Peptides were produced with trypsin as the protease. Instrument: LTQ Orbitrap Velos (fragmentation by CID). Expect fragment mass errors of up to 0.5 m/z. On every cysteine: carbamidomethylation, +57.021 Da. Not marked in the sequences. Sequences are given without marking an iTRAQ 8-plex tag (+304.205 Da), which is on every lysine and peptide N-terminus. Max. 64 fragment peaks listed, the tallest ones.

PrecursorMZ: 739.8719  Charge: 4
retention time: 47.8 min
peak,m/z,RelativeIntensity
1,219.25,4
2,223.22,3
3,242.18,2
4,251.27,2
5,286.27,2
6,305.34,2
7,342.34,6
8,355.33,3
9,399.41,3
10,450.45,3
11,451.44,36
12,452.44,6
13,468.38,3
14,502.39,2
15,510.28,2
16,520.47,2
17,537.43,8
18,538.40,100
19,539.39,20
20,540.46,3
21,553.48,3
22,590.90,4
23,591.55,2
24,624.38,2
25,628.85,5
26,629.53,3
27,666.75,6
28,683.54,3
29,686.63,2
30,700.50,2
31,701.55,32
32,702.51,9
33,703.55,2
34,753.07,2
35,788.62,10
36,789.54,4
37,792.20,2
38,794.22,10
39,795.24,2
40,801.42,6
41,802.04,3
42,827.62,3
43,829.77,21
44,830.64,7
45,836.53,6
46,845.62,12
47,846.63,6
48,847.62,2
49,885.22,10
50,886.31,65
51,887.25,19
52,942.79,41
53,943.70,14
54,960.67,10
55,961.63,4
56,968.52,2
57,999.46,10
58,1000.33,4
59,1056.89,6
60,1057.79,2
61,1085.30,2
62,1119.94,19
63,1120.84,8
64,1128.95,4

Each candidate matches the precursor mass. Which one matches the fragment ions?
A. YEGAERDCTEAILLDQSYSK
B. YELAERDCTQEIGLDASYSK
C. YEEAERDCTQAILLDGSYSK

C fits best.

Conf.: 0.99
Ions assigned:
ion	m/z
y1	451.44
y1 13C	452.44
b1	468.38
y2-H2O	520.47
y7++	537.43
y2	538.40
y2 13C	539.39
y3-H2O	683.54
y3	701.55
y3 13C	702.51
y4	788.62
y4 13C	789.54
b10++	794.22
y5-H2O	827.62
b11++	829.77
y5	845.62
y5 13C	846.63
b12++	886.31
b13++	942.79
y6	960.67
y6 13C	961.63
b14++	999.46
b16++	1085.30
b17-H2O++	1119.94